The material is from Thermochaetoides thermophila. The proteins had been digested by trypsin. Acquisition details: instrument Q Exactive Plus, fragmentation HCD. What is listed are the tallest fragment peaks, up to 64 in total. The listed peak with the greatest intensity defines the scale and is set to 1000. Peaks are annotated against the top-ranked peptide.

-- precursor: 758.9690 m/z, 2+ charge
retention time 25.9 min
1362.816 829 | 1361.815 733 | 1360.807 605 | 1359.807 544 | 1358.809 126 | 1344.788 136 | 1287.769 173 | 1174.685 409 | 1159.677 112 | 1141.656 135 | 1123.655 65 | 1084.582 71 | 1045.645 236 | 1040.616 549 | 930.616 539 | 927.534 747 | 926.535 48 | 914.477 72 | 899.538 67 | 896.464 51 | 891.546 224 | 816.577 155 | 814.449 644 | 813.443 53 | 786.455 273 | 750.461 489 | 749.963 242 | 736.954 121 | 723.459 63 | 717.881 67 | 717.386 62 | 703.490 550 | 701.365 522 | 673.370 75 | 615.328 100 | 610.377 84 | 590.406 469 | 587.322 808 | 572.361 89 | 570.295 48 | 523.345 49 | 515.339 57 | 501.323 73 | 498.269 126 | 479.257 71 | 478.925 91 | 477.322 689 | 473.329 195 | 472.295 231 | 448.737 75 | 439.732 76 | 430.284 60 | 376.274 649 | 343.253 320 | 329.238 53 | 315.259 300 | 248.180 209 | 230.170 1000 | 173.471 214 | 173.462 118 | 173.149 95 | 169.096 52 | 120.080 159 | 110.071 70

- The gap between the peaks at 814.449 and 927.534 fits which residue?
  The separation is 113.085, consistent with leucine or isoleucine (L/I) at residue mass 113.084.

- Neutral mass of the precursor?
  1515.923 Da, found by subtracting 1.00728 from the m/z and multiplying the difference by 2.

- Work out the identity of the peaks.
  {"y1": 376.274, "y2": 477.322, "y3": 590.406, "y4": 703.490, "y5": 816.577, "y6": 930.616, "y7": 1045.645, "y8": 1174.685, "b1": 343.253, "b2": 472.295, "b3": 587.322, "b4": 701.365, "b5": 814.449, "b6": 927.534, "b7": 1040.616, "b8": 1141.656, "b8-H2O": 1123.655, "a1": 315.259, "a4": 673.370, "a5": 786.455, "a6": 899.538, "p-H2O++": 749.963, "p-NH3++": 750.461, "tag ion": 230.170}

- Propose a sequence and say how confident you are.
  (tmt)-IEDNILITK(tmt)
P(correct): 99%
Close rivals: none

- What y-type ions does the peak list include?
  y1, y2, y3, y4, y5, y6, y7 and y8.

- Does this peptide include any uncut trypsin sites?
  No site was missed.

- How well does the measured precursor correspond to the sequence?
  The computed m/z is 758.9712; the error is therefore -2.9 ppm.

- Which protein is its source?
  Xaa-Pro aminopeptidase (CTHT_0021370, G0S3I4, Chaetomium thermophilum), residues 435 to 443.